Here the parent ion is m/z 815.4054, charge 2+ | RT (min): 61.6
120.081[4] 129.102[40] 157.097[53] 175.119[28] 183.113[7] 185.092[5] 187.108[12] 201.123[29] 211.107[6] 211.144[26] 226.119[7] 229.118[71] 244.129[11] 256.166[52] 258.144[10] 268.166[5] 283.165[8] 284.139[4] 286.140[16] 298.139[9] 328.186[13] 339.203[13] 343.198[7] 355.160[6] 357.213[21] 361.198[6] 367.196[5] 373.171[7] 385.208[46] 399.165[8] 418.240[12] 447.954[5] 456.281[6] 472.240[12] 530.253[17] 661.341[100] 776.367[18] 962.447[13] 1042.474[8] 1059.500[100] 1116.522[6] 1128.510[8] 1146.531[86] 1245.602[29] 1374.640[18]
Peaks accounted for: y6 at 661.341 | y9 at 1059.500 | y10 at 1146.531 | int(VE) at 229.118 | b2 at 157.097 | b3 at 256.166 | b4 at 385.208 | a2 at 129.102 | y11 at 1245.602 | int(VE-CO) at 201.123 | y1 at 175.119 | a4 at 357.213 | y12 at 1374.640 | y7 at 776.367 | y9²⁺ at 530.253 | int(VVE) at 328.186 | y8 at 962.447 | y4 at 418.240 | int(VS) at 187.108 | int(GSV) at 244.129 | int(PWD) at 399.165 | y9-NH3 at 1042.474 | int(GSV-H2O) at 226.119 | int(VE-H2O) at 211.107 | int(SP) at 185.092 | b4-H2O at 367.196 | int(PW) at 284.139
Best candidate: GVVEVSPWDGWGSVR
Match probability: 0.99
Mods: none | Calculated monoisotopic mass: 1628.7947 Da | Precursor mass error: +0.9 ppm | Bond coverage: 10 of 14 | Protein match: DUF4335 domain-containing protein (Synpcc7942_2456, Q31KD3) | Location: 302-316 | Taxon: Synechococcus elongatus | Stretches of unproven order: G1-V2, G10-W11, G12-V14

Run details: Source organism: Synechococcus elongatus PCC 7942 = FACHB-805. Sample details: strain: PCC 7942; material: isolated thylakoid membranes; genotype: wild type; medium: BG11; treatment: growth light (40 µmol photons m-2 s-1); time: 14 days. Proteins were cut into peptides with trypsin. These spectra were measured on Q Exactive.